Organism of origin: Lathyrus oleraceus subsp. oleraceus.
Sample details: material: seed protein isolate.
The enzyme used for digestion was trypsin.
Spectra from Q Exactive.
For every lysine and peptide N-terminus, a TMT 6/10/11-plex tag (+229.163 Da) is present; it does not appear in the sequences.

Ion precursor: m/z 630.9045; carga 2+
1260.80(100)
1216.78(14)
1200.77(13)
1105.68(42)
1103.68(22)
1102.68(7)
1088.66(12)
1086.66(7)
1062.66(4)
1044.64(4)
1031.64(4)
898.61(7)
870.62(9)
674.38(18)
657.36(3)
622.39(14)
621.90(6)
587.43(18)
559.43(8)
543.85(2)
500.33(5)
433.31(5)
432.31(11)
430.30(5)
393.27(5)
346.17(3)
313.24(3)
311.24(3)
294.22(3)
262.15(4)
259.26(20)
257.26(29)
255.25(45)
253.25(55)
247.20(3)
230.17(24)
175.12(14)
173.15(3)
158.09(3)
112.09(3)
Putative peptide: KPTITSR [confident, 99%]
PTMs: only the fixed ones
Elemental formula: C50[13C]8H103N13[15N]2O15
Monoisotopic mass: 1259.7967 Da
Explained intensity: 43%
Order not fixed by the main ion series: P2-I4
Peaks accounted for:
* 175.12 = y1
* 262.15 = y2
* 674.38 = y6
* 587.43 = b1
* 898.61 = b4
* 500.33 = b5²⁺
* 543.85 = b6²⁺
* 158.09 = y1-NH3
* 346.17 = y3-NH3
* 657.36 = y6-NH3
* 559.43 = a1
* 870.62 = a4
* 621.90 = precursor-H2O²⁺
* 622.39 = precursor-NH3²⁺
* 1260.80 = precursor
* 112.09 = imm(R-NH3)
* 230.17 = whole tag